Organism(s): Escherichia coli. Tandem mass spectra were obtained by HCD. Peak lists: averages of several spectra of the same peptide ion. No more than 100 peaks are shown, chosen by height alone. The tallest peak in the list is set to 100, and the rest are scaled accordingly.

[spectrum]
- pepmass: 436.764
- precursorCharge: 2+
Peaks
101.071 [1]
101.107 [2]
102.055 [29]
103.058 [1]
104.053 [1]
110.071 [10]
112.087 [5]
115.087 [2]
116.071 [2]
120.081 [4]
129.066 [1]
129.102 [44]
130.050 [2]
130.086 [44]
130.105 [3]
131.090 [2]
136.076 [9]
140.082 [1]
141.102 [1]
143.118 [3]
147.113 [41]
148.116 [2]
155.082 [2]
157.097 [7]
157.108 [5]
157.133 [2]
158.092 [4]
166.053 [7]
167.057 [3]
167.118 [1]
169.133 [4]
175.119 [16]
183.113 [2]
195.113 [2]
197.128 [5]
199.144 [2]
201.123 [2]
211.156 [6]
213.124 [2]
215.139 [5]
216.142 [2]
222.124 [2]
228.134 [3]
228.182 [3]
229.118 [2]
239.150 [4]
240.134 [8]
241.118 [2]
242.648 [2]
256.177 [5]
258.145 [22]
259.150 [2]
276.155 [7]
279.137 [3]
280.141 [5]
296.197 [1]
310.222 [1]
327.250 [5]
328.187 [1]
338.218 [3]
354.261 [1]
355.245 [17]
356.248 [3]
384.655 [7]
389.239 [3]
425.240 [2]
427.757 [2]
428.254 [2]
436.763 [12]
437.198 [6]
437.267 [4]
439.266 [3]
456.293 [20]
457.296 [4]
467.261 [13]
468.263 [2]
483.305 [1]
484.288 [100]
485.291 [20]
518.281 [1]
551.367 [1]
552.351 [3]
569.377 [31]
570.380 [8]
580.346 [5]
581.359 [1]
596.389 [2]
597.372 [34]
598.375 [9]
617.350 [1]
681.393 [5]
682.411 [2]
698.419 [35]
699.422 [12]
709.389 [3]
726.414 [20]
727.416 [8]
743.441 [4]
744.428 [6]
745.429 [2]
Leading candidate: RVVELEK
Confidence in the match: high, 98%
Modifications: none
Chemical formula: C38H69N11O12
Monoisotopic mass: 871.5127 Da
Intensity explained: 77%
Protein: Formate-dependent phosphoribosylglycinamide formyltransferase (purT, P33221)
Location: 69-75
Fragment annotation:
| m/z | ion |
|---|---|
| 101.107 | K immonium |
| 102.055 | E immonium |
| 103.058 | E immonium isotope |
| 112.087 | R-NH3 immonium |
| 129.102 | y1-H2O |
| 130.086 | y1-NH3 |
| 130.105 | y1-H2O isotope |
| 131.090 | y1-NH3 isotope |
| 147.113 | y1 |
| 148.116 | y1 isotope |
| 199.144 | int. VV |
| 201.123 | int. VE-CO |
| 228.182 | a2 |
| 229.118 | int. VE |
| 239.150 | b2-NH3 |
| 242.648 | b4²⁺ |
| 256.177 | b2 |
| 258.145 | y2-H2O |
| 259.150 | y2-H2O isotope |
| 276.155 | y2 |
| 327.250 | a3 |
| 328.187 | int. VVE |
| 338.218 | b3-NH3 |
| 355.245 | b3 |
| 356.248 | b3 isotope |
| 389.239 | y3 |
| 427.757 | p-H2O²⁺ |
| 428.254 | p-H2O²⁺ isotope |
| 436.763 | p²⁺ |
| 437.267 | p²⁺ isotope |
| 456.293 | a4 |
| 457.296 | a4 isotope |
| 467.261 | b4-NH3 |
| 468.263 | b4-NH3 isotope |
| 484.288 | b4 |
| 485.291 | b4 isotope |
| 518.281 | y4 |
| 569.377 | a5 |
| 570.380 | a5 isotope |
| 580.346 | b5-NH3 |
| 581.359 | b5-NH3 isotope |
| 597.372 | b5 |
| 598.375 | b5 isotope |
| 617.350 | y5 |
| 698.419 | a6 |
| 699.422 | a6 isotope |
| 709.389 | b6-NH3 |
| 726.414 | b6 |
| 727.416 | b6 isotope |